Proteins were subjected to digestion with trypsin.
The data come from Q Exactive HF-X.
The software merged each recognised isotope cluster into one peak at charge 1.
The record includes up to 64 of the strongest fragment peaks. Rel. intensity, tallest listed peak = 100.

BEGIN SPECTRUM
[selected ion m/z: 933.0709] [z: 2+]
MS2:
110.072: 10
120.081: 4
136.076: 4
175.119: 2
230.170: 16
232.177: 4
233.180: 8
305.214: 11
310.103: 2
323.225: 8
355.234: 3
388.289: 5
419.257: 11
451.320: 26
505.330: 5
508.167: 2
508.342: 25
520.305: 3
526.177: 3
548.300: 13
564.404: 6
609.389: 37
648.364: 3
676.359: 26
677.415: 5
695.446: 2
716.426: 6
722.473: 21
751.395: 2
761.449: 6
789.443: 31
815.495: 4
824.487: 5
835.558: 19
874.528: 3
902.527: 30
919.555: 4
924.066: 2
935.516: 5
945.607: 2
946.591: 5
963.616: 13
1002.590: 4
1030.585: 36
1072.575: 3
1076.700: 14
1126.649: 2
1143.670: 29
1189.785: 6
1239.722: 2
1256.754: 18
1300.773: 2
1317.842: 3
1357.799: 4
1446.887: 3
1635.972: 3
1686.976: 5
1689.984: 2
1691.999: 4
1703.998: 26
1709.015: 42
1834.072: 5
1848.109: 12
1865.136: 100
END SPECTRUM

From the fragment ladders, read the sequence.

Given a precursor m/z of 933.0709 and a charge of 2+, the neutral mass equals 1864.127 Da.

y ladder, starting at 19.018 for water plus a proton, read from the C-terminus:
y1 451.320: +432.302 = K(+304.21)
y2 508.342: +57.022 = G
y3 609.389: +101.047 = T
y4 722.473: +113.084 = L/I
y5 835.558: +113.085 = L/I
y6 963.616: +128.058 = Q
y7 1076.700: +113.084 = L/I
y8 1189.785: +113.085 = L/I
y9 1317.842: +128.057 = Q
y10 1446.887: +129.045 = E
Between the last y ion and the whole peptide (MH+): 418.25 = N with the terminal +304.21

b ladder (N-terminus first), start = proton (1.007):
b1 419.257: +418.250 = N with the terminal +304.21
b2 548.300: +129.043 = E
b3 676.359: +128.059 = Q
b4 789.443: +113.084 = L/I
b5 902.527: +113.084 = L/I
b6 1030.585: +128.058 = Q
b7 1143.670: +113.085 = L/I
b8 1256.754: +113.084 = L/I
b9 1357.799: +101.045 = T
Subtracting water and the last b ion from MH+: 489.32 = a mass that would fit G + K(+304.21)

Peptide: (+304.21)-NEQLLQLITGK(+304.21) | calculated mass: 1864.128 Da. The mass differences alone cannot distinguish L from I.

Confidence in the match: firm
Annotated peaks: 305.214 -> tag ion, 355.234 -> int(QLL), 419.257 -> b(1), 451.320 -> y(1), 508.342 -> y(2), 520.305 -> a(2), 548.300 -> b(2), 609.389 -> y(3), 648.364 -> a(3), 676.359 -> b(3), 722.473 -> y(4), 761.449 -> a(4), 789.443 -> b(4), 835.558 -> y(5), 874.528 -> a(5), 902.527 -> b(5), 924.066 -> p-H2O++, 945.607 -> y(6)-H2O, 946.591 -> y(6)-NH3, 963.616 -> y(6), 1002.590 -> a(6), 1030.585 -> b(6), 1076.700 -> y(7), 1126.649 -> b(7)-NH3, 1143.670 -> b(7), 1189.785 -> y(8), 1239.722 -> b(8)-NH3, 1256.754 -> b(8), 1317.842 -> y(9), 1357.799 -> b(9), 1446.887 -> y(10), 1865.136 -> p